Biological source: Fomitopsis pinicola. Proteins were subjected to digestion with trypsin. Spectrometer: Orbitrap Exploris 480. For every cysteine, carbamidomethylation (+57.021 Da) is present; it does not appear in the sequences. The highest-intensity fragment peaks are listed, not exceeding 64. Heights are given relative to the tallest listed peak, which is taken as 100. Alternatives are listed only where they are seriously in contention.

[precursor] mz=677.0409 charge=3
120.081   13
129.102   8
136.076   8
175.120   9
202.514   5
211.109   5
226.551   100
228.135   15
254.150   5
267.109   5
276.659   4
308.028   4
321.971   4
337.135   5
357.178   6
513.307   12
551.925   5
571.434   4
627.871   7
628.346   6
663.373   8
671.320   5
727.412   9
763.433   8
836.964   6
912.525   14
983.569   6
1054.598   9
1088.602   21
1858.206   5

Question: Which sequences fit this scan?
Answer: LNEFSLASLAAGKVDLGPAR
Reliability: 99%

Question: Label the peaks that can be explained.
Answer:
  120.081 imm. F
  175.120 y1
  211.109 b2-NH3
  228.135 b2
  357.178 b3
  513.307 y5
  627.871 y13++
  628.346 y6
  663.373 y14++
  727.412 y7
  763.433 y16++
  836.964 y17++
  912.525 y9
  983.569 y10
  1054.598 y11

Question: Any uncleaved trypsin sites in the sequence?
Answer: Cleavage was missed after K13, for a total of 1.